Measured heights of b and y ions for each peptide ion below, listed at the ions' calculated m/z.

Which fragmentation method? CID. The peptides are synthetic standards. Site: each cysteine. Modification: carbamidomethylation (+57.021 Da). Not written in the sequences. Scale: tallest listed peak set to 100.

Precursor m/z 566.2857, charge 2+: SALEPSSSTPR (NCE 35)
- 731.3682 / 100 "y(7)+"
- 401.2031 / 41 "b(4)+"
- 487.2511 / 15 "y(9)++"
- 860.4108 / 15 "y(8)+"
- 272.1605 / 13 "b(3)+"
- 373.2194 / 9 "y(3)+"
- 366.1878 / 7 "y(7)++"
- 430.7090 / 4 "y(8)++"
- 460.2514 / 3 "y(4)+"
- 973.4949 / 3 "y(9)+"
- 547.2834 / 2 "y(5)+"
- 672.3199 / 2 "b(7)+"
- 759.3519 / 2 "b(8)+"
- 585.2878 / 1 "b(6)+"
- 634.3155 / 1 "y(6)+"

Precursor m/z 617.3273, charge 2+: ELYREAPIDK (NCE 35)
- 972.5149 / 100 "b(8)+"
- 1087.5419 / 100 "b(9)+"
- 762.3781 / 81 "b(6)+"
- 472.2766 / 56 "y(4)+"
- 543.3137 / 50 "y(5)+"
- 562.2984 / 50 "b(4)+"
- 262.1397 / 38 "y(2)+"
- 496.2640 / 38 "y(8)++"
- 552.8060 / 38 "y(9)++"
- 691.3409 / 38 "b(5)+"
- 544.2745 / 25 "b(9)++"
- 991.5208 / 12 "y(8)+"
- 486.7611 / 6 "b(8)++"
- 672.3563 / 6 "y(6)+"
- 828.4574 / 6 "y(7)+"
- 859.4308 / 6 "b(7)+"

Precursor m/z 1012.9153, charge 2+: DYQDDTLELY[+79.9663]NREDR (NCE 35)
- 955.4019 / 100 "y(14)++"
- 694.8139 / 45 "y(10)++"
- 932.3622 / 42 "y(6)+"
- 752.3274 / 41 "y(11)++"
- 980.3843 / 18 "b(8)+"
- 1045.4463 / 16 "y(7)+"
- 1850.7117 / 16 "b(14)+"
- 809.8409 / 15 "y(12)++"
- 1174.4889 / 9 "y(8)+"
- 1287.5729 / 9 "y(9)+"
- 1388.6206 / 8 "y(10)+"
- 637.2100 / 6 "b(5)+"
- 851.3417 / 6 "b(7)+"
- 522.1830 / 5 "b(4)+"
- 738.2577 / 5 "b(6)+"
- 1093.4684 / 5 "b(9)+"
- 1735.6847 / 5 "b(13)+"
- 689.3325 / 4 "y(5)+"
- 1336.4980 / 4 "b(10)+"
- 419.1885 / 3 "y(3)+"
- 523.2267 / 3 "y(7)++"
- 1503.6476 / 3 "y(11)+"
- 1606.6421 / 3 "b(12)+"
- 407.1561 / 2 "b(3)+"
- 575.2896 / 2 "y(4)+"
- 644.2901 / 1 "y(9)++"
- 868.3460 / 1 "b(13)++"

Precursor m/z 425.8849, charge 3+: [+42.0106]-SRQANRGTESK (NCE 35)
- 521.7549 / 100 "b(9)++"
- 234.1448 / 22 "y(2)+"
- 565.2709 / 21 "b(10)++"
- 414.2096 / 9 "b(3)+"
- 457.2336 / 4 "b(8)++"
- 147.1128 / 2 "y(1)+"
- 378.1990 / 2 "b(6)++"
- 406.7097 / 2 "b(7)++"
- 485.2467 / 2 "b(4)+"
- 495.7518 / 2 "y(9)++"
- 521.2566 / 2 "y(5)+"
- 286.1510 / 1 "b(2)+"

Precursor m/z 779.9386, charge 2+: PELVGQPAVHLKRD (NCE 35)
- 935.5421 / 100 "y(8)+"
- 713.4199 / 51 "b(13)++"
- 1120.6222 / 46 "y(10)+"
- 668.3839 / 32 "y(5)+"
- 666.8909 / 26 "y(12)++"
- 340.1867 / 21 "b(3)+"
- 624.3351 / 20 "b(6)+"
- 767.4523 / 20 "y(6)+"
- 721.3879 / 18 "b(7)+"
- 610.3489 / 15 "y(11)++"
- 635.3693 / 14 "b(12)++"
- 731.4122 / 13 "y(13)++"
- 1028.5524 / 13 "b(10)+"
- 1063.6007 / 12 "y(9)+"
- 1219.6906 / 12 "y(11)+"
- 1141.6365 / 11 "b(11)+"
- 439.2551 / 10 "b(4)+"
- 531.3250 / 10 "y(4)+"
- 891.4935 / 10 "b(9)+"
- 560.8147 / 8 "y(10)++"
- 571.3218 / 8 "b(11)++"
- 838.4894 / 7 "y(7)+"
- 1269.7313 / 6 "b(12)+"
- 227.1026 / 5 "b(2)+"
- 290.1459 / 4 "y(2)+"
- 468.2747 / 4 "y(8)++"
- 532.3040 / 4 "y(9)++"
- 792.4250 / 4 "b(8)+"
- 1332.7747 / 4 "y(12)+"
- 418.2408 / 3 "y(3)+"
- 419.7483 / 3 "y(7)++"
- 496.2766 / 3 "b(5)+"
- 514.7798 / 3 "b(10)++"

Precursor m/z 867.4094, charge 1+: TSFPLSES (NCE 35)
- 532.2613 / 100 "y(5)+"
- 762.3668 / 49 "b(7)+"
- 679.3297 / 33 "y(6)+"
- 633.3243 / 10 "b(6)+"
- 546.2922 / 8 "b(5)+"
- 322.1245 / 2 "y(3)+"
- 433.2082 / 1 "b(4)+"

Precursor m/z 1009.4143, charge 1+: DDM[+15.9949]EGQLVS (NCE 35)
- 904.3717 / 100 "b(8)+"
- 805.3033 / 39 "b(7)+"
- 692.2192 / 6 "b(6)+"
- 894.3873 / 1 "y(8)+"

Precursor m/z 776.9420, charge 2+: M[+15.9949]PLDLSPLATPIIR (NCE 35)
- 880.5615 / 100 "y(8)+"
- 967.5935 / 51 "y(9)+"
- 498.3398 / 25 "y(4)+"
- 654.8979 / 23 "y(12)++"
- 673.3225 / 23 "b(6)+"
- 599.3875 / 21 "y(5)+"
- 1195.7045 / 20 "y(11)+"
- 586.2905 / 19 "b(5)+"
- 1080.6776 / 17 "y(10)+"
- 670.4246 / 14 "y(6)+"
- 473.2065 / 11 "b(4)+"
- 954.4965 / 7 "b(9)+"
- 358.1795 / 6 "b(3)+"
- 1055.5442 / 6 "b(10)+"
- 703.4243 / 5 "y(13)++"
- 1308.7886 / 5 "y(12)+"
- 245.0954 / 3 "b(2)+"
- 440.7844 / 3 "y(8)++"
- 783.5087 / 3 "y(7)+"
- 883.4594 / 3 "b(8)+"
- 288.2030 / 2 "y(2)+"
- 540.8424 / 2 "y(10)++"
- 598.3559 / 2 "y(11)++"
- 1378.7650 / 2 "b(13)+"
- 1405.8413 / 2 "y(13)+"
- 401.2871 / 1 "y(3)+"
- 484.3004 / 1 "y(9)++"
- 1265.6810 / 1 "b(12)+"

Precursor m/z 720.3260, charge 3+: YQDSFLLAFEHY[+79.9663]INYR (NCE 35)
- 934.4244 / 100 "y(14)++"
- 876.9109 / 14 "y(13)++"
- 833.3949 / 7 "y(12)++"
- 646.7766 / 6 "y(9)++"
- 292.1292 / 5 "b(2)+"
- 759.8607 / 5 "y(11)++"
- 703.3187 / 4 "y(10)++"
- 611.2581 / 3 "y(8)++"
- 407.1561 / 2 "b(3)+"
- 998.4537 / 2 "y(15)++"
- 676.3195 / 1 "b(11)++"

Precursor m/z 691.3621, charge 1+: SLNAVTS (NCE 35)
- 485.2718 / 100 "b(5)+"
- 586.3195 / 58 "b(6)+"
- 386.2034 / 23 "b(4)+"
- 491.2460 / 6 "y(5)+"
- 315.1663 / 4 "b(3)+"